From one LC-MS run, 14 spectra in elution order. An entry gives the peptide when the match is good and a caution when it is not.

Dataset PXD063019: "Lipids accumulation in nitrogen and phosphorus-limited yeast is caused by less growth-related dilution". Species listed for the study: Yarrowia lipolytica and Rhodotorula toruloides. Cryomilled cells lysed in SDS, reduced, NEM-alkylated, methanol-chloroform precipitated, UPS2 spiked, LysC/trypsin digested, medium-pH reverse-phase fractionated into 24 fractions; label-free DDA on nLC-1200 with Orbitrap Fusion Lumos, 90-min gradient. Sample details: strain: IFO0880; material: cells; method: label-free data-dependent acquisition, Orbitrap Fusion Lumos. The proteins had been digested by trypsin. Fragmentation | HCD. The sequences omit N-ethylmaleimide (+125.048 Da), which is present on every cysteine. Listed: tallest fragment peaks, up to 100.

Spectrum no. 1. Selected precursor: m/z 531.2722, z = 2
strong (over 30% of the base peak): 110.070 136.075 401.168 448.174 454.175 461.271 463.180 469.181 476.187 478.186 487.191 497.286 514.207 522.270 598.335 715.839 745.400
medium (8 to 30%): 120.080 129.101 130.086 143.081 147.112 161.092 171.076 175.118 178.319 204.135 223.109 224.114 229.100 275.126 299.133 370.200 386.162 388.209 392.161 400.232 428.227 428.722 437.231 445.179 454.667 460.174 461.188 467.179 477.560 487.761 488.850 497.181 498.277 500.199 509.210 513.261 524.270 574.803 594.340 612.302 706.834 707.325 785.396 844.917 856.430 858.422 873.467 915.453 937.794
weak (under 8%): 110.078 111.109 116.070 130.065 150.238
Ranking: {"STQFHGSLGK": "95%"}
Peak identities: 110.070 imm(H), 120.080 imm(F), 129.101 y1-H2O+, 130.086 y1-NH3+, 147.112 y1+, 161.092 a2+, 171.076 b2-H2O+, 204.135 y2+, 299.133 b3-H2O+, 428.227 y8-H2O++, 428.722 y8-NH3++, 437.231 y8++, 461.271 y5+, 487.761 y9++, 522.270 precursor-H2O++, 598.335 y6+, 745.400 y7+, 856.430 y8-NH3+, 858.422 b8+, 873.467 y8+

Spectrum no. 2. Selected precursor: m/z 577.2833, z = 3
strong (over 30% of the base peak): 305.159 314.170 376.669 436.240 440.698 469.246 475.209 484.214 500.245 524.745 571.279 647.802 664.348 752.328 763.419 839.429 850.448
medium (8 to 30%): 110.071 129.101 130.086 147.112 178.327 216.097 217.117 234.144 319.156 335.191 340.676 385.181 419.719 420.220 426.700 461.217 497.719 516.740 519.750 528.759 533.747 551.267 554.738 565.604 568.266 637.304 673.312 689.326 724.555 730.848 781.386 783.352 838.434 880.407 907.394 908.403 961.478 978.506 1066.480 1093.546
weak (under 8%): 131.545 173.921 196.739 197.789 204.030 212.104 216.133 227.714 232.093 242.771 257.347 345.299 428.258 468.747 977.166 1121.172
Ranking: {"LRDDHDQSVIDTTSK": "99%"}
Peak identities: 110.071 imm(H), 129.101 y1-H2O+, 130.086 y1-NH3+, 147.112 y1+, 216.097 internal QS, 216.133 y2-H2O+, 217.117 y2-NH3+, 234.144 y2+, 319.156 b5++, 335.191 y3+, 376.669 b6++, 436.240 y4+, 440.698 b7++, 475.209 b8-H2O++, 484.214 b8++, 500.245 b4+, 524.745 b9-H2O++, 533.747 b9++, 551.267 y5+, 571.279 precursor-H2O+++, 637.304 b5+, 647.802 b11++, 664.348 y6+, 673.312 y12++, 689.326 b12-H2O++, 752.328 b6+, 763.419 y7+, 850.448 y8+, 961.478 y9-NH3+, 978.506 y9+, 1066.480 b9+

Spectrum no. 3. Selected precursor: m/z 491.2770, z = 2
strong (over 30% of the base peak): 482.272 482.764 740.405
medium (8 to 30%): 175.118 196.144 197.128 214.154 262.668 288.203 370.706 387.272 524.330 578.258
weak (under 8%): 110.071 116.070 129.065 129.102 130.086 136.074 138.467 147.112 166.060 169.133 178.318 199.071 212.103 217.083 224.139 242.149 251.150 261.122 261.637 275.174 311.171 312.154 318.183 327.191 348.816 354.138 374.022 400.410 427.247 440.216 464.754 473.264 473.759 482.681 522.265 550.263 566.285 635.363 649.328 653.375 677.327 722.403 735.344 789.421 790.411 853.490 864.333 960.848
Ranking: {"QISEHVLR": "99%"}
Peak identities: 110.071 imm(H), 175.118 y1+, 199.071 internal SE-H2O, 214.154 a2+, 217.083 internal SE, 224.139 b2-H2O+, 242.149 b2+, 262.668 y4++, 288.203 y2+, 311.171 b3-H2O+, 312.154 b3-NH3+, 318.183 y5-H2O++, 327.191 y5++, 354.138 internal SEH, 370.706 y6++, 387.272 y3+, 427.247 y7++, 440.216 b4-H2O+, 482.272 precursor-H2O++, 482.764 precursor-NH3++, 524.330 y4+, 578.258 b5-NH3+, 635.363 y5-H2O+, 653.375 y5+, 677.327 b6-NH3+, 740.405 y6+, 789.421 b7-H2O+, 790.411 b7-NH3+, 853.490 y7+

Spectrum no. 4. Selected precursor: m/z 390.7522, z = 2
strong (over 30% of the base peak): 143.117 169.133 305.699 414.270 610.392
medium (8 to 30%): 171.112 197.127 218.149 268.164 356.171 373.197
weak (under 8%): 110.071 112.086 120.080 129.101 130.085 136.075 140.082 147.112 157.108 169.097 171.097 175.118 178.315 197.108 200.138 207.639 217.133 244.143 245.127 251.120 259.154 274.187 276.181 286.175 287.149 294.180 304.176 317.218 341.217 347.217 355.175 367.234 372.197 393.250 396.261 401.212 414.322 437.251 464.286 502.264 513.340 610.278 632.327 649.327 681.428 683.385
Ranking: {"VAPVPVAK": "98%"}
Peak identities: 129.101 y1-H2O+, 130.085 y1-NH3+, 143.117 a2+, 147.112 y1+, 169.097 internal AP, 169.133 internal PV-CO, 171.112 b2+, 197.127 internal PV, 200.138 y2-H2O+, 207.639 y4++, 218.149 y2+, 268.164 b3+, 294.180 internal PVP, 305.699 y6++, 317.218 y3+, 341.217 y7++, 367.234 b4+, 393.250 internal PVPV, 396.261 y4-H2O+, 414.270 y4+, 464.286 b5+, 513.340 y5+, 610.392 y6+, 681.428 y7+

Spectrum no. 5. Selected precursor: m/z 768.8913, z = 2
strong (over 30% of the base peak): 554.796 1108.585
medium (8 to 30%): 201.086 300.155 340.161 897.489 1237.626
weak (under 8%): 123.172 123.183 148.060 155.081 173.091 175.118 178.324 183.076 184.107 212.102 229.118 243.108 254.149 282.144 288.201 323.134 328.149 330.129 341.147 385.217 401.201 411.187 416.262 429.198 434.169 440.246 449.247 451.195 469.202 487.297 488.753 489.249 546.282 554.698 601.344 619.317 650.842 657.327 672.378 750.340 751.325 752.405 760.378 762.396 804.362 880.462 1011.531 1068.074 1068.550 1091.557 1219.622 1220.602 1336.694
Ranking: {"EAVEPNQPANAQLR": "99%"}
Peak identities: 173.091 a2+, 175.118 y1+, 183.076 b2-H2O+, 184.107 internal PN-CO, 201.086 b2+, 212.102 internal PN, 229.118 internal VE, 243.108 internal NQ, 282.144 b3-H2O+, 288.201 y2+, 300.155 b3+, 323.134 internal EPN-H2O, 340.161 internal PNQ, 341.147 internal EPN, 385.217 y7++, 401.201 a4+, 411.187 b4-H2O+, 416.262 y3+, 429.198 b4+, 449.247 y8++, 469.202 internal EPNQ, 487.297 y4+, 546.282 y10-NH3++, 554.796 y10++, 601.344 y5+, 619.317 y11++, 672.378 y6+, 750.340 b7-H2O+, 751.325 b7-NH3+, 752.405 y7-NH3+, 760.378 precursor-NH3++, 880.462 y8-NH3+, 897.489 y8+, 1011.531 y9+, 1091.557 y10-NH3+, 1108.585 y10+, 1219.622 y11-H2O+, 1220.602 y11-NH3+, 1237.626 y11+, 1336.694 y12+

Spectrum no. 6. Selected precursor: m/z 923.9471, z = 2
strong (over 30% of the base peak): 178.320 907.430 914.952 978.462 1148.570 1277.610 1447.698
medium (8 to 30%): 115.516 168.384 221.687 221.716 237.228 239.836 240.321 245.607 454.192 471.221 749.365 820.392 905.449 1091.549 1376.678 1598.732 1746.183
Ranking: {"QAAEAVEGIASASGTGAGSGR": "90%"}
Peak identities: 454.192 b5-NH3+, 471.221 b5+, 820.392 y10+, 907.430 y11+, 914.952 precursor-H2O++, 978.462 y12+, 1091.549 y13+, 1148.570 y14+, 1277.610 y15+, 1376.678 y16+, 1598.732 b19-NH3+

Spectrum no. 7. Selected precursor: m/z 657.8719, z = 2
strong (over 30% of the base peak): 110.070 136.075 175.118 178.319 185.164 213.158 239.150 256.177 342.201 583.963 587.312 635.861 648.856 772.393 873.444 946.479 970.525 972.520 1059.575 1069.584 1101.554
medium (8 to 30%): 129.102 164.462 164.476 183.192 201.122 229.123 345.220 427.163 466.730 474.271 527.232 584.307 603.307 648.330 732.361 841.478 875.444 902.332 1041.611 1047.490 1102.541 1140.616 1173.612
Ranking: {"VRITLEEEVAR": "99%"}
Peak identities: 175.118 y1+, 239.150 b2-NH3+, 256.177 b2+, 345.220 y3+, 474.271 y4+, 603.307 y5+, 648.856 precursor-H2O++, 732.361 y6+, 841.478 b7+, 946.479 y8+, 970.525 b8+, 1059.575 y9+, 1069.584 b9+, 1140.616 b10+

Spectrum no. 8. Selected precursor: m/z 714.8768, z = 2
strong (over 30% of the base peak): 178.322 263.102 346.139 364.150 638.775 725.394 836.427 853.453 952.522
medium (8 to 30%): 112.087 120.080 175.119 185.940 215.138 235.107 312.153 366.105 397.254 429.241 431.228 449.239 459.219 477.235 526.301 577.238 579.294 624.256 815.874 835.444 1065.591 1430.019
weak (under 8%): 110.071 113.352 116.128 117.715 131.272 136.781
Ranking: {"FDTLVQGAAEHLK": "99%"}
Peak identities: 110.071 imm(H), 120.080 imm(F), 215.138 internal TL, 235.107 a2+, 263.102 b2+, 346.139 b3-H2O+, 364.150 b3+, 397.254 y3+, 449.239 a4+, 459.219 b4-H2O+, 477.235 b4+, 526.301 y4+, 725.394 y7+, 835.444 y8-H2O+, 836.427 y8-NH3+, 853.453 y8+, 952.522 y9+

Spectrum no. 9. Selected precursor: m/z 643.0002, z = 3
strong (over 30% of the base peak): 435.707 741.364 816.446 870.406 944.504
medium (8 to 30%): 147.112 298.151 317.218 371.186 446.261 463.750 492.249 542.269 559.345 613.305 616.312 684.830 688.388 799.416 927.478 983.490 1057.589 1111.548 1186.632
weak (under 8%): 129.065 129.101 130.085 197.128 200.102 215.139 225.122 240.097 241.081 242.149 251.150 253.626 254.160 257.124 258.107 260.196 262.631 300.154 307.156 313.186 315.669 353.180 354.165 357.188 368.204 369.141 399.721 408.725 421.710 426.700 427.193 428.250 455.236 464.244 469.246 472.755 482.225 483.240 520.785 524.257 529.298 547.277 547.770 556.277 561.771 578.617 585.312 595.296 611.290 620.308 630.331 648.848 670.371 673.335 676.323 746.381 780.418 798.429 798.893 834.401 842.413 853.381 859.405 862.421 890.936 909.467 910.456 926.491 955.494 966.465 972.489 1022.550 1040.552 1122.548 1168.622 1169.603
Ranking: {"RPNSSAQELQQELEGLK": "99%"}
Peak identities: 129.101 y1-H2O+, 130.085 y1-NH3+, 147.112 y1+, 200.102 internal AQ, 240.097 internal QE-H2O, 242.149 internal LQ, 254.160 b2+, 257.124 internal QQ, 258.107 internal QE, 260.196 y2+, 262.631 b5-H2O++, 298.151 b6-H2O++, 300.154 internal LEG, 307.156 b6++, 317.218 y3+, 368.204 b3+, 371.186 b7++, 399.721 y7-H2O++, 408.725 y7++, 426.700 b8-H2O++, 427.193 b8-NH3++, 428.250 y4-H2O+, 435.707 b8++, 446.261 y4+, 455.236 b4+, 463.750 y8-H2O++, 464.244 y8-NH3++, 472.755 y8++, 483.240 b9-H2O++, 492.249 b9++, 520.785 y9-NH3++, 524.257 b5-H2O+, 529.298 y9++, 542.269 b5+, 547.277 b10-H2O++, 547.770 b10-NH3++, 556.277 b10++, 559.345 y5+, 585.312 y10-NH3++, 595.296 b6-H2O+, 613.305 b6+, 620.308 b11++, 648.848 y11-H2O++, 670.371 y6-H2O+, 684.830 b12++, 688.388 y6+, 741.364 b7+, 798.429 y7-H2O+, 799.416 y7-NH3+, 816.446 y7+, 834.401 b15++, 842.413 a8+, 853.381 b8-NH3+, 870.406 b8+, 926.491 y8-H2O+, 927.478 y8-NH3+, 944.504 y8+, 955.494 a9+, 966.465 b9-NH3+, 983.490 b9+, 1040.552 y9-NH3+, 1057.589 y9+, 1111.548 b10+, 1168.622 y10-H2O+, 1169.603 y10-NH3+, 1186.632 y10+

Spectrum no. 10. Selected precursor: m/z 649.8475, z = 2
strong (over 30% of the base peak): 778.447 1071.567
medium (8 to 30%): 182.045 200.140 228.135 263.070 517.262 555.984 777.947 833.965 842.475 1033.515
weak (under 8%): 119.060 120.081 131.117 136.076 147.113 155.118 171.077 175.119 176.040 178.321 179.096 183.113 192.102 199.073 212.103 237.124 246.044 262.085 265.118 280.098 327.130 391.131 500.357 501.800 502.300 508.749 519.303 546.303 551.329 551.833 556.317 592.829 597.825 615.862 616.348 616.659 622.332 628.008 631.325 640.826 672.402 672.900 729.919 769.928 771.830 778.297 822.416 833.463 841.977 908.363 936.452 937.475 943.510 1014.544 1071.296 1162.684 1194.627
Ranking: {"NIGACNTVIIR": "85%"}
Peak identities: 175.119 y1+, 200.140 a2+, 228.135 b2+, 500.357 y4+, 592.829 y10++, 943.510 y7+, 1014.544 y8+, 1071.567 y9+

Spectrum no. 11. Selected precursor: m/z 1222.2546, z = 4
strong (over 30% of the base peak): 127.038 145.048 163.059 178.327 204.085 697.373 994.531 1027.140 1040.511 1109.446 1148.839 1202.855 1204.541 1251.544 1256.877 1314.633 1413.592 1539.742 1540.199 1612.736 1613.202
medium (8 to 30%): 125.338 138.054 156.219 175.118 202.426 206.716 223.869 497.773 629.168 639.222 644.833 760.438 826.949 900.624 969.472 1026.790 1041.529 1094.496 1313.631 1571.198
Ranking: no reliable match

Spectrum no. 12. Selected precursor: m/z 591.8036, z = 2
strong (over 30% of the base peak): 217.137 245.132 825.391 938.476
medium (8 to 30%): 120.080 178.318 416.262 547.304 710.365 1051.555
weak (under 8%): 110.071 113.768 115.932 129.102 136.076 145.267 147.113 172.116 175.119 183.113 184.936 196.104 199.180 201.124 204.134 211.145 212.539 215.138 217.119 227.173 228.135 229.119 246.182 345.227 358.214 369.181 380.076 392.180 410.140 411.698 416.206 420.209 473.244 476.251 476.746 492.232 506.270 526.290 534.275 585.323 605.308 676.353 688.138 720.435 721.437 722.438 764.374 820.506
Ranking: {"MLLDYMAGLR": "99%"}
Peak identities: 136.076 imm(Y), 175.119 y1+, 199.180 internal LL-CO, 201.124 internal LD-CO, 217.137 a2+, 227.173 internal LL, 229.119 internal LD, 245.132 b2+, 345.227 y3+, 358.214 b3+, 392.180 internal LDY, 410.140 internal DYM, 416.262 y4+, 473.244 b4+, 526.290 y9++, 547.304 y5+, 710.365 y6+, 825.391 y7+, 938.476 y8+, 1051.555 y9+

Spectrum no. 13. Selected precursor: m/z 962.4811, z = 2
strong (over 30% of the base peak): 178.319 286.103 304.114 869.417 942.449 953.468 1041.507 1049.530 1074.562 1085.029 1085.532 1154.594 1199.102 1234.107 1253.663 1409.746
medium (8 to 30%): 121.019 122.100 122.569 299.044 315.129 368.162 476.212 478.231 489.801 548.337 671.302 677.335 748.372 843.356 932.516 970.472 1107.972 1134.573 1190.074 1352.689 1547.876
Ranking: {"QGEAEGVVIATGANTFFGR": "90%"}
Peak identities: 315.129 b3+, 671.302 b7+, 869.417 y8+, 953.468 precursor-H2O++, 970.472 y9+, 1041.507 y10+, 1154.594 y11+, 1253.663 y12+, 1409.746 y14+

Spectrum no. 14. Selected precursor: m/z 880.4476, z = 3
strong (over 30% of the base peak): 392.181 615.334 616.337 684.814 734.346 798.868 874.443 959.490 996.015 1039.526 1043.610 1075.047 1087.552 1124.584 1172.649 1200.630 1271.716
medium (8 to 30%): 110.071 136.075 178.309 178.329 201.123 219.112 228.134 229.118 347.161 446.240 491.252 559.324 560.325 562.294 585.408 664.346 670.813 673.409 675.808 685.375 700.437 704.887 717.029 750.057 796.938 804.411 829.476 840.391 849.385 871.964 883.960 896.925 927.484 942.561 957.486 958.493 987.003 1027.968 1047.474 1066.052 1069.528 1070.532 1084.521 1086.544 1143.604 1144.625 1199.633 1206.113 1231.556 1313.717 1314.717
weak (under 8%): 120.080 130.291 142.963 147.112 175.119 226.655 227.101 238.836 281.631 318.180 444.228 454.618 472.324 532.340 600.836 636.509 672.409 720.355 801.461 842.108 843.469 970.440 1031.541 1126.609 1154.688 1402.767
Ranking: {"DLYVASHSSSPSHVETLEDLLLAR": "99%"}
Peak identities: 110.071 imm(H), 136.075 imm(Y), 175.119 y1+, 201.123 a2+, 229.118 b2+, 392.181 b3+, 472.324 y4+, 491.252 b4+, 562.294 b5+, 585.408 y5+, 675.808 b13-H2O++, 684.814 b13++, 700.437 y6+, 704.887 y12++, 734.346 b14++, 750.057 y21+++, 796.938 y14++, 798.868 b15++, 804.411 y22+++, 829.476 y7+, 840.391 b16-H2O++, 842.108 y23+++, 849.385 b16++, 874.443 precursor-H2O+++, 883.960 y16++, 896.925 b17-H2O++, 927.484 y17++, 942.561 y8+, 987.003 y18-H2O++, 996.015 y18++, 1027.968 b19++, 1039.526 y19++, 1043.610 y9+, 1047.474 b10+, 1066.052 y20-H2O++, 1075.047 y20++, 1084.521 b20++, 1124.584 y21++, 1172.649 y10+, 1206.113 y22++, 1231.556 b12+, 1271.716 y11+